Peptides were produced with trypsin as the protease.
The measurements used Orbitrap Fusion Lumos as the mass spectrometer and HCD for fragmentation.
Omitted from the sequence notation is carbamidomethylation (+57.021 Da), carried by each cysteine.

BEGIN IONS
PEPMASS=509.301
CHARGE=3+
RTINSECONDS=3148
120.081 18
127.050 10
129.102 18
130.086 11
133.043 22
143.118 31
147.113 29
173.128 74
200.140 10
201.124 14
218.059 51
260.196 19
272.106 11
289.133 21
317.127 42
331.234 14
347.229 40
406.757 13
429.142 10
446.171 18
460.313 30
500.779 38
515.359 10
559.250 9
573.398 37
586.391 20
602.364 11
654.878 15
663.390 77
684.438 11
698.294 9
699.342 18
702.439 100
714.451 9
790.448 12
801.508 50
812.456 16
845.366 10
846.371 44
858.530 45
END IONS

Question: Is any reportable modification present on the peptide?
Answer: None.

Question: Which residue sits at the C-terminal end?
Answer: Lysine, i.e. K.

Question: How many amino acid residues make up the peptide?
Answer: Residues: 14.

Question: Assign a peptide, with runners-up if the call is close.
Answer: SINRPMLQAAIALK
Reliability: secure, 99%
Competing matches: -

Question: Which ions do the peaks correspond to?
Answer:
ion	m/z
y(1)-H2O	129.102
y(1)-NH3	130.086
y(1)	147.113
a(2)	173.128
b(2)	201.124
y(2)	260.196
y(3)	331.234
y(5)	515.359
y(6)	586.391
y(12)-NH3^2+	654.878
y(12)^2+	663.390
y(7)	714.451
Further peaks fit a co-eluting peptide: CGVEIISLK [z=2] - b(2) 218.059, b(3) 317.127, y(3) 347.229, b(4) 446.171, y(4) 460.313, y(5) 573.398, y(6) 702.439, y(7) 801.508, y(8) 858.530